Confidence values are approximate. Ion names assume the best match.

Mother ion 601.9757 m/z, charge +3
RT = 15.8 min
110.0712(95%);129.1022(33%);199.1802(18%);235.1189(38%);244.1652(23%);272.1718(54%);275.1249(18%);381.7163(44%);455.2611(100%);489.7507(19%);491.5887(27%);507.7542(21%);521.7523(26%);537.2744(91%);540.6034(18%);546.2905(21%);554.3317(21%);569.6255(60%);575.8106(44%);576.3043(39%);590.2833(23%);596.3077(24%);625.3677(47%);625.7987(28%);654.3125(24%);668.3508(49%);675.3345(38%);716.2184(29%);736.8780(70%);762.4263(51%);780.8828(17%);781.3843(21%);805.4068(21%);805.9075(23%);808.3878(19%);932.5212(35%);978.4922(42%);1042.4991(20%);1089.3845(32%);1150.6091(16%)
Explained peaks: y5 (455.2611); Imm-H (110.0712); y16+++ (537.2744); y15++ (736.8780); y17+++ (569.6255); y8 (762.4263); y14++ (668.3508); y7 (625.3677); y12++ (575.8106); y8++ (381.7163); b13++ (675.3345); b4++ (235.1189); y1-H2O (129.1022); b12++ (625.7987); y15+++ (491.5887); b10++ (521.7523); precursor-NH3+++ (596.3077); b6 (654.3125); y16++ M+1 (805.9075); b11++ (590.2833); y2 (244.1652); y6 (554.3317); b16++ M+1 (781.3843); y16++ (805.4068); b10 (1042.4991); b8 (808.3878); HH internal (275.1249); b16++ (780.8828); y12 (1150.6091)
Candidates, best first: {"PPHHGQPGPHHAVPGGPK": "firm"}
Elemental formula: C81H118N28O20; Calculated monoisotopic mass: 1802.9077 Da; Precursor mass error: -1.4 ppm; Cleavages seen: 11 of 17; Protein: EF-hand domain-containing protein (CXT95_04280, A0AAX0WLT7); Residues whose order the peaks leave open: G5-Q6, P7-G8, P9-H10, P14-G16, P17-K18

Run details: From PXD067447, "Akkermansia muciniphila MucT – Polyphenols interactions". Taxon: Akkermansia muciniphila ATCC BAA-835. The sample: strain: MucT (ATCC BAA-835); material: cells; medium: basal medium; treatment: vehicle control; time: 21 h. The digestion used trypsin. Fragment spectra were generated by HCD and measured on Orbitrap Exploris 480.